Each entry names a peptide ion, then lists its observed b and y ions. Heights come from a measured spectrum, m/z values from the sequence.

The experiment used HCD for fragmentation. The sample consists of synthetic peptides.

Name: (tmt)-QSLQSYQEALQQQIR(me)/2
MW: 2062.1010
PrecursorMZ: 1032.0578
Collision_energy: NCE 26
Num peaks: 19
189.135 100 y1
302.219 6 y2
358.229 49 b1
430.277 7 y3
445.261 22 b2
558.336 45 y4
686.394 47 y5
773.435 16 b5
799.478 8 y6
870.516 22 y7
936.499 18 b6
999.558 15 y8
1064.557 15 b7
1127.617 11 y9
1193.600 17 b8
1290.680 9 y10
1377.712 30 y11
1505.771 19 y12
1705.887 12 y14

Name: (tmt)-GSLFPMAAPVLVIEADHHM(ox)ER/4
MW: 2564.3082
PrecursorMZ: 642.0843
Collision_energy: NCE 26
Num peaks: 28
175.119 2 y1
363.161 2 y5^2
374.224 1 b2
487.308 34 b3
520.714 2 y8^2
521.265 27 y13^3
544.944 5 y14^3
577.256 3 y9^2
588.256 2 y4
626.791 7 y10^2
634.376 100 b4
644.654 70 y17^3
683.333 15 y11^2
693.677 2 y18^3
725.315 3 y5
732.867 5 y12^2
781.393 91 y13^2
816.912 26 y14^2
852.430 49 y15^2
862.469 9 b6
911.379 3 y7
917.951 18 y16^2
933.507 6 b7
966.477 26 y17^2
1004.544 13 b8
1040.421 4 y8
1153.505 6 y9
1252.574 2 y10

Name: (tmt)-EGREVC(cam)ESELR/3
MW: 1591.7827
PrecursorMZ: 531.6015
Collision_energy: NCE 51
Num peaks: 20
175.119 100 y1
286.671 14 b3^2
288.203 58 y2
351.193 11 b4^2
359.213 20 b1
400.727 7 b5^2
416.234 14 b2
417.246 5 y3
480.742 8 b6^2
504.278 18 y4
545.263 10 b7^2
588.779 3 b8^2
589.285 2 y9^2
617.796 2 y10^2
633.320 9 y5
653.301 1 b9^2
793.351 16 y6
892.419 6 y7
1021.462 5 y8
1089.520 1 b7

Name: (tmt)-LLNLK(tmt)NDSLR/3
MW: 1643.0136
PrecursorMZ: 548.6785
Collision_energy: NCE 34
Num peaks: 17
175.119 42 y1
288.203 3 y2
343.254 13 b1
375.235 65 y3
456.338 7 b2
481.285 2 y6^2
490.262 2 y4
520.865 22 b5^2
537.827 3 y7^2
570.381 8 b3
577.887 8 b6^2
594.849 7 y8^2
604.305 3 y5
635.400 100 b7^2
651.391 18 y9^2
678.916 27 b8^2
735.458 22 b9^2

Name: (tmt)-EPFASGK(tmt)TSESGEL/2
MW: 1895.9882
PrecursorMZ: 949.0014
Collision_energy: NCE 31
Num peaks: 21
359.213 100 b1
456.266 4 b2
588.345 8 b7^2
603.334 8 b3
638.869 9 b8^2
674.371 10 b4
682.385 7 b9^2
746.906 34 b10^2
761.403 6 b5
769.899 21 y13^2
790.422 15 b11^2
818.425 3 b6
818.933 11 b12^2
883.454 47 b13^2
1079.578 2 y8
1136.600 6 y9
1175.682 1 b7
1223.632 10 y10
1294.669 8 y11
1441.737 1 y12
1538.790 33 y13

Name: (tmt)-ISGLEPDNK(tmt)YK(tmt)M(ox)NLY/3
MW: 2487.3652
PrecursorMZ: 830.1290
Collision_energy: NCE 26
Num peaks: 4
729.434 50 b5
774.436 100 y8^2
880.476 25 y10^2
941.514 25 b7

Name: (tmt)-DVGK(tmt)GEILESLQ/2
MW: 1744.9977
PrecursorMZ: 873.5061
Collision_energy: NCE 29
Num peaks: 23
147.076 19 y1
260.160 9 y2
345.197 18 b1
347.193 3 y3
444.266 6 b2
476.235 2 y4
501.287 1 b3
522.808 27 b6^2
579.350 30 b7^2
589.319 2 y5
635.892 41 b8^2
700.414 93 b9^2
701.411 1 y11^2
743.930 100 b10^2
800.472 64 b11^2
858.545 3 b4
1044.609 4 b6
1157.693 4 b7
1270.777 3 b8
1302.747 2 y10
1399.820 4 b9
1401.815 3 y11
1486.852 2 b10

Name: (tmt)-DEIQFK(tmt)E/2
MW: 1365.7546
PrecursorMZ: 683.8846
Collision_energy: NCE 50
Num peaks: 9
345.197 84 b1
474.240 100 b2
505.318 15 y2
587.324 31 b3
652.387 11 y3
715.382 24 b4
780.445 4 y4
862.451 2 b5
1022.572 2 y6

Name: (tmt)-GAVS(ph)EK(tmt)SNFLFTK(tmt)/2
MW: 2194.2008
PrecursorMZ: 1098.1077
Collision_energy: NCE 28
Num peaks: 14
358.229 36 b2
376.276 99 y1
457.297 62 b3
477.323 100 y2
624.392 75 y3
721.942 39 y8^2
737.476 23 y4
753.338 24 b5
786.464 37 y9^2
869.963 35 y10^2
884.544 42 y5
998.587 30 y6
1085.619 38 y7
1110.596 25 b6

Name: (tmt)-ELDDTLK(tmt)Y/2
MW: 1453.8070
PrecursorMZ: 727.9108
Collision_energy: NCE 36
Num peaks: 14
359.213 56 b1
377.239 5 y4^2
472.297 15 b2
539.339 41 y2
587.324 59 b3
637.374 37 b7^2
652.423 15 y3
702.351 100 b4
753.471 60 y4
803.398 46 b5
868.498 38 y5
916.482 35 b6
983.525 18 y6
1096.609 31 y7

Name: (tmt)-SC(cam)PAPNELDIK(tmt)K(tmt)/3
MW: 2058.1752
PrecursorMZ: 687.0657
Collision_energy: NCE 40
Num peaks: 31
317.202 53 b1
367.270 7 y2^2
376.276 54 y1
423.812 90 y3^2
477.233 100 b2
481.326 10 y4^2
537.868 14 y5^2
574.286 15 b3
602.389 6 y6^2
645.323 76 b4
659.411 6 y7^2
707.937 58 y8^2
733.534 24 y2
742.376 1 b5
743.456 11 y9^2
791.982 18 y10^2
842.461 5 b11^2
846.618 24 y3
856.418 13 b6
871.997 5 y11^2
961.645 21 y4
985.461 17 b7
1074.729 10 y5
1098.545 6 b8
1203.771 4 y6
1213.572 29 b9
1317.814 4 y7
1326.656 4 b10
1414.867 16 y8
1485.904 2 y9
1582.957 2 y10

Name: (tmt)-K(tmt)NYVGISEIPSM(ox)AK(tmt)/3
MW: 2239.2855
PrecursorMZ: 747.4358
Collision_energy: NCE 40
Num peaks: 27
294.218 3 b1^2
297.678 1 y3^2
341.194 1 y4^2
351.239 15 b2^2
376.276 32 y1
389.720 8 y5^2
432.771 45 b3^2
447.313 32 y2
482.305 36 b4^2
510.816 100 b5^2
567.358 46 b6^2
587.428 11 b1
594.348 7 y3
610.874 68 b7^2
675.395 61 b8^2
681.380 11 y4
701.471 11 b2
731.937 7 b9^2
778.433 27 y5
780.464 1 b10^2
864.534 18 b3
963.603 14 b4
1020.624 24 b5
1133.708 11 b6
1220.740 11 b7
1349.783 22 b8
1462.867 3 b9

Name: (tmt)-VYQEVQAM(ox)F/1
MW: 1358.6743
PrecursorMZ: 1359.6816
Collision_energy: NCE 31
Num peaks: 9
313.122 2 y2
329.239 22 b1
492.302 22 b2
620.361 30 b3
749.403 100 b4
848.472 64 b5
976.530 72 b6
1047.567 50 b7
1194.603 4 b8

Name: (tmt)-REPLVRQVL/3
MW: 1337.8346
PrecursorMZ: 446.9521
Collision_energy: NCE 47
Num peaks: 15
132.102 26 y1
193.639 100 b1^2
231.170 5 y2
258.161 22 b2^2
306.687 27 b3^2
363.229 63 b4^2
386.271 17 b1
412.771 30 y7^2
490.814 44 b6^2
515.330 23 y4
612.367 14 b3
614.398 33 y5
725.451 19 b4
727.482 8 y6
824.519 36 b5